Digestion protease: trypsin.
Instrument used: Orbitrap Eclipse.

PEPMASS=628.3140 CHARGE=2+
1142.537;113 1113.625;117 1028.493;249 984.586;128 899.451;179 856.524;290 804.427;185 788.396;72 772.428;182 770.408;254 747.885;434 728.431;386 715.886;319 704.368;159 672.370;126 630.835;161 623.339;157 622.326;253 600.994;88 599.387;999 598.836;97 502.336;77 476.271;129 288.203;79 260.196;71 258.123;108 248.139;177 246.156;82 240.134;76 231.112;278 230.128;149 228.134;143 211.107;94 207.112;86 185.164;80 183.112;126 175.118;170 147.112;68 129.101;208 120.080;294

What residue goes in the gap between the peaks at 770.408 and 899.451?
It works out to 129.043, which fits glutamate (E) (residue mass 129.043).

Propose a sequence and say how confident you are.
LNEEFFSEIK 99%

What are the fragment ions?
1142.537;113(y9+) 1113.625;117(?) 1028.493;249(y8+) 984.586;128(?) 899.451;179(y7+) 856.524;290(?) 804.427;185(?) 788.396;72(?) 772.428;182(?) 770.408;254(y6+) 747.885;434(?) 728.431;386(?) 715.886;319(?) 704.368;159(?) 672.370;126(?) 630.835;161(?) 623.339;157(y5+) 622.326;253(?) 600.994;88(?) 599.387;999(?) 598.836;97(?) 502.336;77(?) 476.271;129(y4+) 288.203;79(?) 260.196;71(y2+) 258.123;108(?) 248.139;177(?) 246.156;82(?) 240.134;76(?) 231.112;278(?) 230.128;149(?) 228.134;143(b2+) 211.107;94(b2-NH3+) 207.112;86(?) 185.164;80(?) 183.112;126(?) 175.118;170(?) 147.112;68(y1+) 129.101;208(y1-H2O+) 120.080;294(imm. F)
Further peaks fit a co-eluting peptide: QFLSFM[Oxidation]EQKEPTILR, charge 3, m/z 628.33; its peaks: y1+ (175.118); y2+ (288.203); y4+ (502.336); y5+ (599.387); y6+ (728.431); y7+ (856.524); y8+ (984.586); y9+ (1113.625)